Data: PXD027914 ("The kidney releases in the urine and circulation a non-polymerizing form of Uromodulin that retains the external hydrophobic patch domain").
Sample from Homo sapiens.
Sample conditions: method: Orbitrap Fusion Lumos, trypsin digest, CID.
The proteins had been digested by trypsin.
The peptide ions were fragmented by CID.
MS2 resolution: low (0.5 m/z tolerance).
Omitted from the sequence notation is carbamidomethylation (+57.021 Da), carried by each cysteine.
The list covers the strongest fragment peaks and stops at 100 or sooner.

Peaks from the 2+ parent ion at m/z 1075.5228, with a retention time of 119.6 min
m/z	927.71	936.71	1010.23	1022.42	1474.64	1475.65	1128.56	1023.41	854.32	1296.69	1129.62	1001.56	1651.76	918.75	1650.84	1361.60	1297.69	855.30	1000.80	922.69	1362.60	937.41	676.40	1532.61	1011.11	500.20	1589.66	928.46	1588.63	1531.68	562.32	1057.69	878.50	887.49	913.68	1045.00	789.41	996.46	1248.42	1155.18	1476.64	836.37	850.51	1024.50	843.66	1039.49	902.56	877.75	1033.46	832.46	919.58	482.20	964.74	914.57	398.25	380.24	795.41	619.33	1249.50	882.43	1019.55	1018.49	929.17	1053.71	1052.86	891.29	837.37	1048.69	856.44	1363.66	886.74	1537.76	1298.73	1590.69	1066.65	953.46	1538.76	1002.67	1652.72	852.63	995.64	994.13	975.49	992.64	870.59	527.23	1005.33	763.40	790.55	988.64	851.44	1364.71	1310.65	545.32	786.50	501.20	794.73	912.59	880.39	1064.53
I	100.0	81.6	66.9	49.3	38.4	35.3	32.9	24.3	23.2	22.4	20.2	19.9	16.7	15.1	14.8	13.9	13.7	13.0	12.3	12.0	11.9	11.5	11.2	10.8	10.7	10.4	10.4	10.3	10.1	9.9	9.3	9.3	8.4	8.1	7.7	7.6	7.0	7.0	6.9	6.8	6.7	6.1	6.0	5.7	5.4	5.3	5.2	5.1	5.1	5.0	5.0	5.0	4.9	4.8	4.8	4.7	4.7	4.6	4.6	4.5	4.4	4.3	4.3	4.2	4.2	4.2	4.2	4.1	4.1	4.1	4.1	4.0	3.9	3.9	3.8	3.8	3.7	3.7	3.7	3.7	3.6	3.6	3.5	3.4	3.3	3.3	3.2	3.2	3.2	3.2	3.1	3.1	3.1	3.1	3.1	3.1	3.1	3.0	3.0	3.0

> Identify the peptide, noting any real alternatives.
- THTCPPCPAPELLGGPSVFL	99%

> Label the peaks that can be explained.
482.20 b4-H2O | 500.20 b4 | 501.20 b4 isotope | 562.32 y5 | 619.33 y6 | 676.40 y7 | 789.41 y8 | 790.55 y8 isotope | 836.37 b7-H2O | 837.37 b7-H2O isotope | 854.32 b7 | 855.30 b7 isotope | 902.56 y9 | 936.71 b18 2+ | 1010.23 b19 2+ | 1022.42 b9 | 1023.41 b9 isotope | 1128.56 y11 | 1129.62 y11 isotope | 1248.42 b11 | 1249.50 b11 isotope | 1296.69 y13 | 1297.69 y13 isotope | 1361.60 b12 | 1362.60 b12 isotope | 1474.64 b13 | 1475.65 b13 isotope | 1531.68 b14 | 1532.61 b14 isotope | 1588.63 b15 | 1589.66 b15 isotope | 1650.84 y16 | 1651.76 y16 isotope